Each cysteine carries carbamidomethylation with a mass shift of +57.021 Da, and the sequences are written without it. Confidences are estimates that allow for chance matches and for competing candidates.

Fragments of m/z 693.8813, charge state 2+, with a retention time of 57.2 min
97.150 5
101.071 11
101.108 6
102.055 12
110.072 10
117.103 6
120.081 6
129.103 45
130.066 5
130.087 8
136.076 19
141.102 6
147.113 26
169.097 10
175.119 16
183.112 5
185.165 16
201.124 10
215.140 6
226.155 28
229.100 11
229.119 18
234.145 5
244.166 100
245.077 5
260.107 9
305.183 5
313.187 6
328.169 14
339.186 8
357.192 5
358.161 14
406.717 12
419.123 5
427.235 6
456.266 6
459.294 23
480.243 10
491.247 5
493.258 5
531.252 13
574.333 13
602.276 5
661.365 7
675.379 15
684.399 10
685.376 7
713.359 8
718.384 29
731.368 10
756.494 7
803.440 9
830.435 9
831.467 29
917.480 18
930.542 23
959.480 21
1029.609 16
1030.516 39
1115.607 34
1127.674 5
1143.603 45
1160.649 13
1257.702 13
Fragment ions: 244.166 y2; 129.103 y1-H2O; 1143.603 b11; 1030.516 b10; 1115.607 a11; 147.113 y1; 959.480 b9; 531.252 b5; 406.717 b8-H2O++; 102.055 imm. E; 480.243 b9++; 731.368 b7; 830.435 b8; 130.087 y1-NH3; 713.359 b7-H2O; 685.376 p-NH3++; 101.108 imm. K
Peptide matches:
* RGTTDLSVEALPK, very high, 99%
Monoisotopic mass: 1385.7514 Da; Matched intensity: 44%; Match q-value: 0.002; Protein match: ESF1 homolog (Esf1, Q3V1V3); Position in protein: 172-184; Order not shown by the fragments: R1-D5, L6-S7
Likely also present: KPMVVLGSSALQR, charge 2, m/z 693.40; its peaks: 175.119 y1; 226.155 b2; 456.266 b4; 574.333 y5; 661.365 y6; 718.384 y7; 831.467 y8; 930.542 y9; 1029.609 y10; 1160.649 y11; 1257.702 y12

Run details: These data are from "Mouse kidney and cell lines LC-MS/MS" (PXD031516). Organism: Mus musculus. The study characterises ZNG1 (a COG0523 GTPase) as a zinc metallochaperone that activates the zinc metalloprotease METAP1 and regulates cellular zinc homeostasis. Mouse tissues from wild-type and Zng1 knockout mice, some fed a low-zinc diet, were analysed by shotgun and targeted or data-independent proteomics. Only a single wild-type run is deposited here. Experimental condition: genotype: wild type. Peptides were produced with trypsin as the protease. The fragments were produced by HCD.